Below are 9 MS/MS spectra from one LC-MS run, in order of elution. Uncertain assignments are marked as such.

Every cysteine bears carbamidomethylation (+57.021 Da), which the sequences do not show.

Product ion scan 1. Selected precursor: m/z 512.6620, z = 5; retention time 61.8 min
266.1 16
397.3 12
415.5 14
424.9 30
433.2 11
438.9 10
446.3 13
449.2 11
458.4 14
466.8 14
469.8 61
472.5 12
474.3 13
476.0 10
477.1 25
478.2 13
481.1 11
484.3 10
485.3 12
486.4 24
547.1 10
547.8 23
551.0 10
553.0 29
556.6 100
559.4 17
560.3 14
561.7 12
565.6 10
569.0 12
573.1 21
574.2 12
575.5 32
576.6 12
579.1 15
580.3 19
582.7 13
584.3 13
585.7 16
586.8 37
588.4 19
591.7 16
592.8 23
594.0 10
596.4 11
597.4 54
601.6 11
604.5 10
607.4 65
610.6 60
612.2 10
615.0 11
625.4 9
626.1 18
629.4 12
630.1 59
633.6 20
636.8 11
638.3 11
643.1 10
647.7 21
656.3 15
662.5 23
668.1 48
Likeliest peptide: DTRSVNGYNINTRFQPRVHEVG, tentative, 60%; else ASGVYSAKQNLANTFVNALVNAGYS, doubtful, 5%
More than one peptide fits the precursor and some of the fragments.
Peak annotations (first sequence): 556.6 [y14^3], 559.4 [b5], 668.1 [y17^3 or b12^2]

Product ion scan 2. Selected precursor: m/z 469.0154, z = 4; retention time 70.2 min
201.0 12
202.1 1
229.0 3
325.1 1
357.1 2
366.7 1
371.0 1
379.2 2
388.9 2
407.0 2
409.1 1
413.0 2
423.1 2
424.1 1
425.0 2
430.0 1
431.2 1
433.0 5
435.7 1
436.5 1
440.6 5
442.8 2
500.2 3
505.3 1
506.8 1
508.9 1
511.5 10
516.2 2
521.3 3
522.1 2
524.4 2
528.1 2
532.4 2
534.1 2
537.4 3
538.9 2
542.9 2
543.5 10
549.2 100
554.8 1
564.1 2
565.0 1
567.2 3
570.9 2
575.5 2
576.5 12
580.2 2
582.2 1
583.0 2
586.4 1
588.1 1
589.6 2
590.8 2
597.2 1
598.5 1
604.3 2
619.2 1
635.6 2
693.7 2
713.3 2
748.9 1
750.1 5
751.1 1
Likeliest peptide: DILSRLKDAEKSKELQ, fairly confident, 95%
Theoretical neutral mass: 1872.0316 Da; Cleavages seen: 4 of 15; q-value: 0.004
Peak annotations: 201.0 [a2], 229.0 [b2], 511.5 [y13^3], 549.2 [y14^3], 567.2 [b5-H2O], 576.5 [b15^3], 604.3 [y5]

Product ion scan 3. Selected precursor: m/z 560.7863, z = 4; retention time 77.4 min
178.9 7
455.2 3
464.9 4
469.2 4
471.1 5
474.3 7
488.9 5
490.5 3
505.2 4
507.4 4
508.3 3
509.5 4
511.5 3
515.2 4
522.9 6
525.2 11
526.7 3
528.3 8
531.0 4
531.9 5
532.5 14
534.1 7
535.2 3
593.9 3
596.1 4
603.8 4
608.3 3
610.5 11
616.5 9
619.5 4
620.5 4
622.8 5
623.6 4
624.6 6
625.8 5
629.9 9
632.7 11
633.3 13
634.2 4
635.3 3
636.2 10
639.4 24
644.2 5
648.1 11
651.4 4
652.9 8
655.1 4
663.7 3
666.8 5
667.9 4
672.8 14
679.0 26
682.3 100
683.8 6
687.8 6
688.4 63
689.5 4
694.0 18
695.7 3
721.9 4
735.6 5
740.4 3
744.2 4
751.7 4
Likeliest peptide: unidentified

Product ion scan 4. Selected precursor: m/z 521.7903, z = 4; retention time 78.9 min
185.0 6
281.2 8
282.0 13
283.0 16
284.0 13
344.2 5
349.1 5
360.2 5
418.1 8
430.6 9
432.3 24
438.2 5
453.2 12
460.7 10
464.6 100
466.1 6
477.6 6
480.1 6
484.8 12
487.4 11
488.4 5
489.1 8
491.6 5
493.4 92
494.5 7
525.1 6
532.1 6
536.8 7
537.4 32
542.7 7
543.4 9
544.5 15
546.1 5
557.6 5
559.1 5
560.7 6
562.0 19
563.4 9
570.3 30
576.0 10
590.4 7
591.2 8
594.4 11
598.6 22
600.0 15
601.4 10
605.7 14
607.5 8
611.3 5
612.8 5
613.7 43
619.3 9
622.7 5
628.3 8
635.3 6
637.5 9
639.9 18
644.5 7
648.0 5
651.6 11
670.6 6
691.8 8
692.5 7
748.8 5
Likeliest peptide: DDEVLRLREQMRLAALR, fairly confident, 95%
Theoretical neutral mass: 2083.1320 Da; Cleavages seen: 7 of 16; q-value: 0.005
Peak annotations: 360.2 [b3], 453.2 [y11^3], 543.4 [y5], 544.5 [y9^2], 576.0 [y14^3 or b14^3], 600.0 [b15^3], 628.3 [b10^2], 637.5 [b16^3]

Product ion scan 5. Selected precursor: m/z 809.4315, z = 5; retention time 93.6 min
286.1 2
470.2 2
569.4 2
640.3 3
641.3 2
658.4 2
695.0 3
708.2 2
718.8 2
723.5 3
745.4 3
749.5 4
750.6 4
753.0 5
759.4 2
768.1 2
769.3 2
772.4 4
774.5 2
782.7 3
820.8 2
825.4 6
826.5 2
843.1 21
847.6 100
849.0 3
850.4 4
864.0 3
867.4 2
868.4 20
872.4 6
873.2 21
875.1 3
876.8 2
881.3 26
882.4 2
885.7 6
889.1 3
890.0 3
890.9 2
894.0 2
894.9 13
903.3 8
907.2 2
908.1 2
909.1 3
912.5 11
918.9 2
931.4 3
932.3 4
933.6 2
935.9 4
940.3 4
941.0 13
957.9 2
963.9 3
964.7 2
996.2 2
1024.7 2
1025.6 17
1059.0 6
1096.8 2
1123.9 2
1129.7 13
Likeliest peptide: unassigned

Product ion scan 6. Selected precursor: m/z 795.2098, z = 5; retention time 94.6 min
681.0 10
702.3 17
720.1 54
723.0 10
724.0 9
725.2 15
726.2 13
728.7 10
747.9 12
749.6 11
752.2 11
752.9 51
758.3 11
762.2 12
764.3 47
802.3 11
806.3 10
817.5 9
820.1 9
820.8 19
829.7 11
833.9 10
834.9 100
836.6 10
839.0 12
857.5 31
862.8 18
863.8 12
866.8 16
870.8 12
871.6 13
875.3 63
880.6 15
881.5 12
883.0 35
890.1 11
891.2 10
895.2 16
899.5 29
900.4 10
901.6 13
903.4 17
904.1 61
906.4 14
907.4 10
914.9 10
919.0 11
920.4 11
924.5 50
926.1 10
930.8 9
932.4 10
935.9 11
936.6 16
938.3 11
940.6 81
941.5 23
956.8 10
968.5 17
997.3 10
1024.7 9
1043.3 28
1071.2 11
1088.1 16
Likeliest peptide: DVFNYESSVEKRCAIGGTAKSCVLEQIQTIKKALE, leaning, 80%
Peak annotations: nothing assigned

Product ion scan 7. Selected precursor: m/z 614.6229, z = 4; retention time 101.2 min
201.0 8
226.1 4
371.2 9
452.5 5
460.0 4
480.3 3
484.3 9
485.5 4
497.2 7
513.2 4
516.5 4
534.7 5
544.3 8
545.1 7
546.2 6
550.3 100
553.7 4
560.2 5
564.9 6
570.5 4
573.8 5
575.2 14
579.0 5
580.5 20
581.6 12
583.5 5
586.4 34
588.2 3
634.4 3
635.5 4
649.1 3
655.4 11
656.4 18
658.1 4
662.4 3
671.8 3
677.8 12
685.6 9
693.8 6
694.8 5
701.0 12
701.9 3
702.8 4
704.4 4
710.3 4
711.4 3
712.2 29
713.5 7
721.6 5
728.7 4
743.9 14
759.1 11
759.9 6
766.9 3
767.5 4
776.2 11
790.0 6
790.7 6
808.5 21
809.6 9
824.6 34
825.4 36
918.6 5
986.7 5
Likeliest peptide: DLKKPLLPQILFGNIKKDVYL, leaning, 75%; else LKKPLLPQILFGNIKKDVYLD, doubtful, 15%
More than one peptide fits the precursor and some of the fragments.
Peak annotations (first sequence): 201.0 [a2], 550.3 [y14^3], 655.4 [y11^2], 712.2 [y12^2], 776.2 [y13^2], 808.5 [b7], 809.6 [b7 isotope], 824.6 [y14^2]

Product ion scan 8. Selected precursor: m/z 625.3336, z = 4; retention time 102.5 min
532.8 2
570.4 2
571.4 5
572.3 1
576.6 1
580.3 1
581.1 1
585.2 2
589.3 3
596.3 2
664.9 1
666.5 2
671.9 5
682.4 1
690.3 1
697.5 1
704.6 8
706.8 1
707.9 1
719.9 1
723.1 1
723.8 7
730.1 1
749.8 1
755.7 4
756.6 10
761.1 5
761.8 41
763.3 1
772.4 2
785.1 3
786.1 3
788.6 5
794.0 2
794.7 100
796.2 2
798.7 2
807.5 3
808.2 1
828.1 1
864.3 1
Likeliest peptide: DPECRSVVQRAITTLERVGNVV, fairly confident, 95%
Theoretical neutral mass: 2497.3071 Da; Cleavages seen: 4 of 21; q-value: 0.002
Peak annotations: 756.6 [b13^2], 761.8 [b20^3], 794.7 [b21^3], 807.5 [b14^2]

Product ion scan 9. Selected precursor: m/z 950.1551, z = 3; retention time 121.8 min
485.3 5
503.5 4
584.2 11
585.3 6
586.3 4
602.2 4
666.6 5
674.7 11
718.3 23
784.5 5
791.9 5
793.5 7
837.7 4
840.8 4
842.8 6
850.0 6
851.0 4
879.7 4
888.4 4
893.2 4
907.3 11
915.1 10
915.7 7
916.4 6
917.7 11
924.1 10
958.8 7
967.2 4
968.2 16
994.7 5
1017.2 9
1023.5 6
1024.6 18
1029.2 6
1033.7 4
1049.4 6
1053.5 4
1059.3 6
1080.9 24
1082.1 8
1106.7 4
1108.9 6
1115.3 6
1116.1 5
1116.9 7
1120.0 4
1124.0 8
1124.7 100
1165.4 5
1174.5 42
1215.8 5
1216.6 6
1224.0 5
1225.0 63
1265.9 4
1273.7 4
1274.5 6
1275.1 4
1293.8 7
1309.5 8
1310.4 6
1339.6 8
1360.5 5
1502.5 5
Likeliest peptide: (ac)-MEVTVSNLSYTFSPKQPLSLDHVTL, confident, 99%
Theoretical neutral mass: 2847.4364 Da; Cleavages seen: 8 of 24; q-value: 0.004
Peak annotations: 485.3 [b4-H2O], 584.2 [y5 or b5-H2O], 602.2 [b5], 674.7 [y12^2], 718.3 [y13^2], 784.5 [y7], 916.4 [b8], 967.2 [y17^2], 994.7 [y9], 1080.9 [y19^2], 1273.7 [y23^2]

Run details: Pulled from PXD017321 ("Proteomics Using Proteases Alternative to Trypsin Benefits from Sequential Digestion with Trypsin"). The sample analysed here came from Schizosaccharomyces pombe OY26. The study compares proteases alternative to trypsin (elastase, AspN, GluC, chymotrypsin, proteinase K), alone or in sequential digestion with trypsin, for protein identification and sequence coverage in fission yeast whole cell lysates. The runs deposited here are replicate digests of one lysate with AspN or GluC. Conditions of this sample: strain: oy26; material: whole cell lysate; extract: in-gel digest with AspN. For digestion, Asp-N was used. Spectra were recorded on LTQ Orbitrap Elite using CID fragmentation. Fragments were measured at unit resolution, so match them within 0.5 m/z.